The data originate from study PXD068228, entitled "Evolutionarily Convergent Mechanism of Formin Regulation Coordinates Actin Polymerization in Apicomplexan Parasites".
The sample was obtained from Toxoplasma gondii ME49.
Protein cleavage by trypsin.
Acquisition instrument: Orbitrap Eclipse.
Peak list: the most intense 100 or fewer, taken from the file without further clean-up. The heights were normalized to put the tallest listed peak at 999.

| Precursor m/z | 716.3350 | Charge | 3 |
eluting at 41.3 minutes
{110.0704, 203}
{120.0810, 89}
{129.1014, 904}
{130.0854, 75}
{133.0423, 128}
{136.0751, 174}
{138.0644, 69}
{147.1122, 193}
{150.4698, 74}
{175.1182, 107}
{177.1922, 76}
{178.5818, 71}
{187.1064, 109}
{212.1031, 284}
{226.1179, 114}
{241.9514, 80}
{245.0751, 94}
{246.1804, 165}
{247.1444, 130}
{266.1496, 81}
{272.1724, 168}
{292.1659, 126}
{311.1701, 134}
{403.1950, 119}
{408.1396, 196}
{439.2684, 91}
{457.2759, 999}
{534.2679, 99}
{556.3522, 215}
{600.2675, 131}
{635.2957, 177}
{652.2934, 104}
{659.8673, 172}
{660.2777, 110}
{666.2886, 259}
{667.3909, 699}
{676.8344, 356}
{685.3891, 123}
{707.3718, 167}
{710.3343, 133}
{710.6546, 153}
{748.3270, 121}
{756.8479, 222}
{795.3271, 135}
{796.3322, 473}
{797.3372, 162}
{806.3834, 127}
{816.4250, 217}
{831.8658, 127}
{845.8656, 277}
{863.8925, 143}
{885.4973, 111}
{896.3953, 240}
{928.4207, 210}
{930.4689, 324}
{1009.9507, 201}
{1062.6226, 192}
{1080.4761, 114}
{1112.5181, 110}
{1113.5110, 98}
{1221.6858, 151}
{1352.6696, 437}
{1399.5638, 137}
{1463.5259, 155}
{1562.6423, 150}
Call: KYEDVC(+57.02)PTSHNMEVPNVK, 99%
Mods: carbamidomethylation on C6; Calculated mass: 2145.9823 Da; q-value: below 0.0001; Protein match: Eukaryotic translation initiation factor 5A (TGME49_251810, A0A125YIS4); Residues: 70-87; Protein's organism: Toxoplasma gondii; Precursor neutral mass: 2145.983 Da; Order not shown by the fragments: P7-S9, P15-N16
Marked peaks:
- y4, 457.2759
- y1-H2O, 129.1014
- b13++, 796.3322
- y12, 1352.6696
- y12++, 676.8344
- y8, 930.4689
- int PN, 212.1031
- b14++, 845.8656
- b11++, 666.2886
- y13++, 756.8479
- y7, 816.4250
- y5, 556.3522
- y16++, 928.4207
- Imm-H, 110.0704
- y17++, 1009.9507
- int YED, 408.1396
- y1, 147.1122
- b5, 635.2957
- Imm-Y, 136.0751
- y2, 246.1804
- prec-NH3+++, 710.6546
- y15++, 863.8925
- b6, 795.3271
- int VPN, 311.1701
- prec-H2O+++, 710.3343
- b10-H2O++, 600.2675
- Imm-C(cam), 133.0423
- y14++, 806.3834
- b2, 292.1659
- y6, 685.3891
- y13-NH3++, 748.3270
- b3-H2O, 403.1950
- b9, 1080.4761
- y9++, 534.2679
- int ED, 245.0751
- y4-H2O, 439.2684
- y1-NH3, 130.0854